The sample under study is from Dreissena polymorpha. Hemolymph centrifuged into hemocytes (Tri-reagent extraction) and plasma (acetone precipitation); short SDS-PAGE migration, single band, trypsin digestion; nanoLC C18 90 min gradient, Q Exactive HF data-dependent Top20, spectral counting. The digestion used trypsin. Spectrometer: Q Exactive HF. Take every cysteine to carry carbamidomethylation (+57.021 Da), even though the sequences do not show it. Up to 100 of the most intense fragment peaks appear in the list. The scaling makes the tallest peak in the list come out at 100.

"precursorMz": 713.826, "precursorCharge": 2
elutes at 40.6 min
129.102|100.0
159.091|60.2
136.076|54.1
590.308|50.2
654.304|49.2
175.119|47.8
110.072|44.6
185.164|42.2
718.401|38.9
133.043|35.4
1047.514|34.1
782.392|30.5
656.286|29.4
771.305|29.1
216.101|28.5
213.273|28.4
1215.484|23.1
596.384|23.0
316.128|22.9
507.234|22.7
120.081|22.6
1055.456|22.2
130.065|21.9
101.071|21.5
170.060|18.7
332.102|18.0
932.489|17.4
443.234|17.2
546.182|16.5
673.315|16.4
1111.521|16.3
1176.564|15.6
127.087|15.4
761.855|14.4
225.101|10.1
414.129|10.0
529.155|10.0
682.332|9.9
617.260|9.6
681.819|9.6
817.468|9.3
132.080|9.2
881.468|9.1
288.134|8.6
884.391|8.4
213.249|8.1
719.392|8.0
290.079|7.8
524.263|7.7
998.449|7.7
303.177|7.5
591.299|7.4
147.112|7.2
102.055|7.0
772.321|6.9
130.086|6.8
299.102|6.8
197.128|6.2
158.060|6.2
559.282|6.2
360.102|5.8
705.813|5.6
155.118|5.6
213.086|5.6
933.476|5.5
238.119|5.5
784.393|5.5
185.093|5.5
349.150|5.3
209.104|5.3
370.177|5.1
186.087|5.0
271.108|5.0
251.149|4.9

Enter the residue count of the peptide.
The peptide is 11 residues long.

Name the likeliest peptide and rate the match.
WEDDVKFGM[+15.9949]QR
Est. probability: 99%

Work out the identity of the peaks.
{"y1 +R": 175.119, "y2 +Q": 303.177, "y4 +GM[+15.9949]": 507.234, "y5 +F": 654.304, "y6 +K": 782.392, "y7 +V": 881.468, "y9 +DD": 1111.521, "b2 +WE": 316.128, "b4 +DD": 546.182, "y4-CH4SO": 443.234, "y5-CH4SO": 590.308, "y6-CH4SO": 718.401, "y7-CH4SO": 817.468, "y8-CH4SO": 932.489, "y10-CH4SO": 1176.564, "a2": 288.134, "int(EDD)": 360.102, "Q immonium": 101.071, "E immonium": 102.055, "F immonium": 120.081, "W immonium": 159.091}

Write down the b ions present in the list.
b2 and b4.

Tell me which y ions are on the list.
y1, y2, y4, y5, y6, y7 and y9.

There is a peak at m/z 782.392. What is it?
At m/z 782.392: y6, corresponding to the last 6 residues (KFGMQR), charge 1+.